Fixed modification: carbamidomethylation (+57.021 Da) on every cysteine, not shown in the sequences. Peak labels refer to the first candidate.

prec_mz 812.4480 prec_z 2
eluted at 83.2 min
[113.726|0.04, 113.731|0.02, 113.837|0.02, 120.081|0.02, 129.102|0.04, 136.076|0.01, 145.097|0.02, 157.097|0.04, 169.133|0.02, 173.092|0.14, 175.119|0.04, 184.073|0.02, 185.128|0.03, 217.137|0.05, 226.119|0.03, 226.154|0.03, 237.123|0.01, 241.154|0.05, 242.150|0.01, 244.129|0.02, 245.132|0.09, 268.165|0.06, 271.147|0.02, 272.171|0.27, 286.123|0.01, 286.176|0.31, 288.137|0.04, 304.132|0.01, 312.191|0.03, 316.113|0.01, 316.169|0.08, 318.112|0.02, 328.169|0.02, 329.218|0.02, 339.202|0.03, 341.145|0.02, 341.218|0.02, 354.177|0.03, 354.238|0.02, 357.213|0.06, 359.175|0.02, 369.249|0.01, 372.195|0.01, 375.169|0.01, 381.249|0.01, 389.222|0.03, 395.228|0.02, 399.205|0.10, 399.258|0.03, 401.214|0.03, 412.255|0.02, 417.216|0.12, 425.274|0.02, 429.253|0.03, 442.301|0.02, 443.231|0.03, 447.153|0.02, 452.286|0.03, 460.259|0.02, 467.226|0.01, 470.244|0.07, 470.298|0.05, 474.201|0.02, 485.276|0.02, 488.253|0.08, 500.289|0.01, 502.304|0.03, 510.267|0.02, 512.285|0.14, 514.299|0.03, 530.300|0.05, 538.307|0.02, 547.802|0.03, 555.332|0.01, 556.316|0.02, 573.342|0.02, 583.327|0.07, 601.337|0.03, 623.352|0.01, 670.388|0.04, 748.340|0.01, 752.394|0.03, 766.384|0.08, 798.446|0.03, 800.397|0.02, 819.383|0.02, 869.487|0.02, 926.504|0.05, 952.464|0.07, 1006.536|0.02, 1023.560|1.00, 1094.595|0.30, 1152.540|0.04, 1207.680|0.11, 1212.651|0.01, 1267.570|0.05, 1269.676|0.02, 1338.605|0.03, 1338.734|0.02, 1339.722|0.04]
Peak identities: 129.102 (internal GV-CO); 145.097 (a2); 157.097 (internal GV); 173.092 (b2); 175.119 (y1); 185.128 (internal AL); 217.137 (internal LM-CO); 226.119 (internal APG); 245.132 (internal LM); 268.165 (b3-H2O); 272.171 (y2); 286.176 (b3); 316.169 (internal ALM); 339.202 (internal LAPG); 354.177 (internal PGAQ); 389.222 (a4); 399.205 (b4-H2O); 401.214 (y3); 417.216 (b4); 429.253 (internal ALML); 502.304 (a5); 510.267 (internal PGAQGV); 512.285 (y10(2+)); 514.299 (y4); 530.300 (b5); 547.802 (y11(2+)); 573.342 (a6); 583.327 (b6-H2O); 601.337 (b6); 670.388 (y6); 798.446 (y7); 869.487 (y8); 926.504 (y9); 1006.536 (y10-NH3); 1023.560 (y10); 1094.595 (y11); 1207.680 (y12)
Shortlist:
1. TALMLAPGAQGVLEPR, 99%
Modified residues: none; Theoretical neutral mass: 1622.8814 Da; Precursor error: +0.0 ppm; Matched intensity: 69%; Backbone bonds with an ion: 13 of 15; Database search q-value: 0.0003; Taxon: Phaffia rhodozyma; Stretches of unproven order: T1-A2, G11-V12

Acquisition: Source organism: Phaffia rhodozyma. Recorded for this sample: strain: CBS 6938; material: cells; time: 12 h culture; extract: K-ε-GG ubiquitin remnant peptide enrichment. The peptides result from digestion with trypsin. Setup: Q Exactive HF-X, HCD.